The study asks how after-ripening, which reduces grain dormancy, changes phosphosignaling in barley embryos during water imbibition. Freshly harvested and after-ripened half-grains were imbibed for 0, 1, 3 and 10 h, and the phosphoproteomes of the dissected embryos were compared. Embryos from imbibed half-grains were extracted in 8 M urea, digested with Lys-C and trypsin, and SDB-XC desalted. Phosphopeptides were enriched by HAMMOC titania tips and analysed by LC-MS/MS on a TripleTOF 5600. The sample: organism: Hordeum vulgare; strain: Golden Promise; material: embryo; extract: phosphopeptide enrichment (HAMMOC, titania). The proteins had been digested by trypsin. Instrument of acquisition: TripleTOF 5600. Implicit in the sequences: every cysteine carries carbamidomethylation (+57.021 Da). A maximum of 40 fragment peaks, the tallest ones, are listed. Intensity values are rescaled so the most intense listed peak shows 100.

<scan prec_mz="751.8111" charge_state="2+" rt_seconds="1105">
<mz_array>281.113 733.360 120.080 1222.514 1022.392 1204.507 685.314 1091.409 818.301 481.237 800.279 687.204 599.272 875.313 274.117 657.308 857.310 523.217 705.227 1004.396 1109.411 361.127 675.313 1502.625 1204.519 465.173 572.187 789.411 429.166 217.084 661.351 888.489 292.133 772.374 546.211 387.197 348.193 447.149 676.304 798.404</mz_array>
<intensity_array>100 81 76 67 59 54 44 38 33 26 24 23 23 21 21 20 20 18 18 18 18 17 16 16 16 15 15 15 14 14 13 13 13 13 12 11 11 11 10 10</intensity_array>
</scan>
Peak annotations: 281.113 = y(2) | 120.080 = F immonium | 1222.514 = b(11) | 1022.392 = b(9) | 1204.507 = b(11)-H2O | 685.314 = y(6) | 1091.409 = b(10)-H2O | 818.301 = b(7) | 481.237 = y(4) | 800.279 = b(7)-H2O | 687.204 = b(6)-H2O | 875.313 = b(8) | 857.310 = b(8)-H2O | 705.227 = b(6) | 1004.396 = b(9)-H2O | 1109.411 = b(10) | 572.187 = b(5)-H2O | 348.193 = int(FSL) | 798.404 = y(7)
Sequence: EESEDDLGFSLFD
Estimated confidence: 0.99
Close rivals: none close
PTMs: none
Molecular formula: C65H91N13O28
Precursor error: -1.3 ppm
Explained intensity: 64%
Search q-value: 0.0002